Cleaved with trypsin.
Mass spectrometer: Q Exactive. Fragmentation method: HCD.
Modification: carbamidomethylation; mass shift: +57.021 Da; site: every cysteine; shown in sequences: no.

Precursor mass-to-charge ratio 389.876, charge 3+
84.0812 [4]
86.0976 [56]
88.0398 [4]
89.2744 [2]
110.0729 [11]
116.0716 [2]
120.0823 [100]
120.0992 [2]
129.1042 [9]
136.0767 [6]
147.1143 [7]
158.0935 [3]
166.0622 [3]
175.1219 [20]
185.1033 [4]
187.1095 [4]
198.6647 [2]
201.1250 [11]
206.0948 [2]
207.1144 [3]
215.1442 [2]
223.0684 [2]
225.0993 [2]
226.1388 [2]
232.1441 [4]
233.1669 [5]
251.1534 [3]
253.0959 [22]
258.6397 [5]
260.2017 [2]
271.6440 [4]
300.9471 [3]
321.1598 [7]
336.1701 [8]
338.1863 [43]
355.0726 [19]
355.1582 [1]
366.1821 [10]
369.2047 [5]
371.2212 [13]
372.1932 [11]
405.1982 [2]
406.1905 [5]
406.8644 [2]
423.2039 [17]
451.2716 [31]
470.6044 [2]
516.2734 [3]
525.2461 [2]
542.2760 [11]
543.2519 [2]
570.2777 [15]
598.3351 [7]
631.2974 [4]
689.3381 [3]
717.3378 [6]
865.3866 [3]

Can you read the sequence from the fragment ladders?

The precursor's neutral mass is 1166.606 Da, given m/z 389.876 and charge 3+.

Stepping through the y ions from the C-terminus, beginning from water plus a proton (19.018):
y1 175.1219: +156.1041 = R
y2 338.1863: +163.0644 = Y
y3 451.2716: +113.0853 = L/I
y4 598.3351: +147.0635 = F
What remains between the final y ion and the whole peptide (MH+)? 569.28 = a gap that this step does not resolve

b ions read from the N-terminal end; the starting point is a proton (1.007):
b2 253.0959: +252.0886 = possibly D + H
b3 366.1821: +113.0862 = L/I
b4 423.2039: +57.0218 = G
b5 570.2777: +147.0738 = F
b6 717.3378: +147.0601 = F
From the final b ion to the full peptide (MH+, water subtracted): 432.27 = a gap that this step does not resolve

Combined: [252.0886 Da]LGFFLYR. These steps give only the mass of each gap. L is written for L/I.

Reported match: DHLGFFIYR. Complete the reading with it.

The gap of 252.0886 is DH, calculated 252.086.
Its calculated mass is 1166.587 Da, and the precursor gives 1166.606.

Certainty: 99%
Assigned peaks:
m/z 86.0976: imm(L/I)
m/z 88.0398: a1
m/z 110.0729: imm(H)
m/z 120.0823: imm(F)
m/z 136.0767: imm(Y)
m/z 158.0935: y1-NH3
m/z 175.1219: y1
m/z 225.0993: a2
m/z 226.1388: y3++
m/z 251.1534: HL internal
m/z 253.0959: b2
m/z 321.1598: y2-NH3
m/z 338.1863: y2
m/z 366.1821: b3
m/z 405.1982: b4-H2O
m/z 423.2039: b4
m/z 451.2716: y3
m/z 542.2760: a5
m/z 570.2777: b5
m/z 598.3351: y4
m/z 717.3378: b6